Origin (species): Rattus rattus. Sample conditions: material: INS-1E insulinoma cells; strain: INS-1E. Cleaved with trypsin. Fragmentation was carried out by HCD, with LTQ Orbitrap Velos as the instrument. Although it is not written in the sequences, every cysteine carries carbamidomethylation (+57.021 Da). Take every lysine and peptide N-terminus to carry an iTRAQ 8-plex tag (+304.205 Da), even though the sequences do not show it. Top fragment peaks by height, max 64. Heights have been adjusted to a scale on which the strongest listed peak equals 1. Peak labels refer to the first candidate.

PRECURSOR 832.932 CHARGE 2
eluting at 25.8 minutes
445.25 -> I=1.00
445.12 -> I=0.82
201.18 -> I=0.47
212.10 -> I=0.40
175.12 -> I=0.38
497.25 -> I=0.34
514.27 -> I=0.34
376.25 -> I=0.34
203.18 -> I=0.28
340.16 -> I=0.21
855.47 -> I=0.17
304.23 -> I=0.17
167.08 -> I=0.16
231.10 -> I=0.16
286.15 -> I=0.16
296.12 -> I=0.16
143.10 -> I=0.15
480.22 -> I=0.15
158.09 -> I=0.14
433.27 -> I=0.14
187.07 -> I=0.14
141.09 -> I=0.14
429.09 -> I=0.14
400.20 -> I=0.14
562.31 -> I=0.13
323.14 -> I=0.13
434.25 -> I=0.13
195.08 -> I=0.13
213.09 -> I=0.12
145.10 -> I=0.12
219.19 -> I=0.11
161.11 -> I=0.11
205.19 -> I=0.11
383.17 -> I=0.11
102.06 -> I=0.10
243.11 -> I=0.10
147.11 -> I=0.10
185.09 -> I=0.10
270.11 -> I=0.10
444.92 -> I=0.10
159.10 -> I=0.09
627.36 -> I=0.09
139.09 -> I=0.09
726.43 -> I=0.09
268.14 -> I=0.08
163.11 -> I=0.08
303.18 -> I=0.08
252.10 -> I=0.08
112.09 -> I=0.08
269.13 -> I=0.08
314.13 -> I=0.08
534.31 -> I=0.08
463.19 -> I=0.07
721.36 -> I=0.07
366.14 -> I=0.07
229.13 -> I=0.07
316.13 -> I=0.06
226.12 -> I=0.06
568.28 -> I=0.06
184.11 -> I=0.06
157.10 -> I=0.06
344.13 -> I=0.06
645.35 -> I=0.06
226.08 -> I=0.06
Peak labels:
| m/z | ion |
|---|---|
| 175.12 | y1 +R |
| 303.18 | y2 +Q |
| 514.27 | y4 +PN |
| 627.36 | y5 +L |
| 726.43 | y6 +V |
| 855.47 | y7 +E |
| 376.25 | b1 +A |
| 433.27 | b2 +G |
| 562.31 | b3 +E |
| 158.09 | y1-17 |
| 286.15 | y2-17 |
| 400.20 | y3-17 |
| 497.25 | y4-17 |
| 645.35 | b4-64 |
| 534.31 | a3 |
| 340.16 | PNQ internal |
| 102.06 | imm. E |
| 112.09 | imm. R-17 |
First choice: AGEM(ox)TEVLPNQR
Assignment confidence: 99%
PTMs: oxidation on M4 | Share of listed intensity explained: 30% | Bonds covered: 9 of 11 | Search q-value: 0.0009 | Precursor neutral mass: 1663.849 Da